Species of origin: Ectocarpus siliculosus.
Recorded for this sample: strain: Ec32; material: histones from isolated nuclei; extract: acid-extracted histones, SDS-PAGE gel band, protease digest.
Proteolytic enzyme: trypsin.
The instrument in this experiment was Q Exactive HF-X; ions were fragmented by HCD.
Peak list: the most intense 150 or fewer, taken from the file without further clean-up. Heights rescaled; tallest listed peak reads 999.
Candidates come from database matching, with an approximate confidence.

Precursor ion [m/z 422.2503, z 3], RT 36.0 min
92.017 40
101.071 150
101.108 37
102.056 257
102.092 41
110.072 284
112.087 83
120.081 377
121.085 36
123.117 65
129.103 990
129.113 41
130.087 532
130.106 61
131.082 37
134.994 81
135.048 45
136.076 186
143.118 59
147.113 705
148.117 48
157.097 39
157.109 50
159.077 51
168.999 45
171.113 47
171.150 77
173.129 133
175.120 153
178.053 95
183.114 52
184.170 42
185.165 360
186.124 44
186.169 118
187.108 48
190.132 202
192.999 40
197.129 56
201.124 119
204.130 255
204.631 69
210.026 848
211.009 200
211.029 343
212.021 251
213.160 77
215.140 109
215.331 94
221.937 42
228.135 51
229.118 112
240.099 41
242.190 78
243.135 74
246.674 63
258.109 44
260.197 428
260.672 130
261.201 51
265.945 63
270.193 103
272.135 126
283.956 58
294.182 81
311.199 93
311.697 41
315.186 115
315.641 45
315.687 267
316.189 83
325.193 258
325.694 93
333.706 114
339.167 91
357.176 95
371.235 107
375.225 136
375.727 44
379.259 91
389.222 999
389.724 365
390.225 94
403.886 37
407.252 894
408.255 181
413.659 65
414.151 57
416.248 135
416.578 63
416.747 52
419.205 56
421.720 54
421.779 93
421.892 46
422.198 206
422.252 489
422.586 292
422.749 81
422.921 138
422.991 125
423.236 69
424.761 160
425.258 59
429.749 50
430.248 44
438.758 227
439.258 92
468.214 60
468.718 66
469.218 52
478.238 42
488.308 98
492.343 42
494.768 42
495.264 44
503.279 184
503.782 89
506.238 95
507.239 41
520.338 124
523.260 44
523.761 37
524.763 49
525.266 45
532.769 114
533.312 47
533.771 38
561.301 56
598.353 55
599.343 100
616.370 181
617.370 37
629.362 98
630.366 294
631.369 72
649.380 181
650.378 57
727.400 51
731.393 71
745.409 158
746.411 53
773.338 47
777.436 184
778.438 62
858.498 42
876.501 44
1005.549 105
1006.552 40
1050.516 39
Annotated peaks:
mz,ion
147.113,y1
260.197,y2
488.308,y4
616.370,y5
745.409,y6
858.498,y7
429.749,y7^2
270.193,b2
407.252,b3
204.130,b3^2
520.338,b4
260.672,b4^2
649.380,b5
325.193,b5^2
777.436,b6
389.222,b6^2
876.501,b7
438.758,b7^2
1005.549,b8
503.279,b8^2
129.103,y1-H2O
130.087,y1-NH3
598.353,y5-H2O
599.343,y5-NH3
727.400,y6-H2O
494.768,b8-NH3^2
129.113,a1
379.259,a3
492.343,a4
416.248,p-H2O^3
422.252,p^3
201.124,internal VE-CO
215.140,internal LE-CO
228.135,internal QV
229.118,internal VE
240.099,internal EQ-H2O
243.135,internal LE
258.109,internal EQ
339.167,internal EQV-H2O
357.176,internal EQV
101.071,immonium Q
101.108,immonium K
102.056,immonium E
110.072,immonium H
112.087,immonium R-NH3
130.106,y1-H2O isotope
148.117,y1 isotope
204.631,b3^2 isotope
261.201,y2 isotope
325.694,b5^2 isotope
389.724,b6^2 isotope
390.225,b6^2 2nd isotope
408.255,b3 isotope
416.578,p-H2O^3 isotope
422.586,p^3 isotope
422.921,p^3 2nd isotope
430.248,y7^2 isotope
439.258,b7^2 isotope
503.782,b8^2 isotope
617.370,y5 isotope
650.378,b5 isotope
746.411,y6 isotope
778.438,b6 isotope
1006.552,b8 isotope
Call: RIHLEQVELK (very strong)
Calculated monoisotopic mass: 1263.7299 Da | Precursor mass error: -0.7 ppm | Bond coverage: 8 of 9 | Taxon: Ectocarpus siliculosus | Stretches of unproven order: R1-I2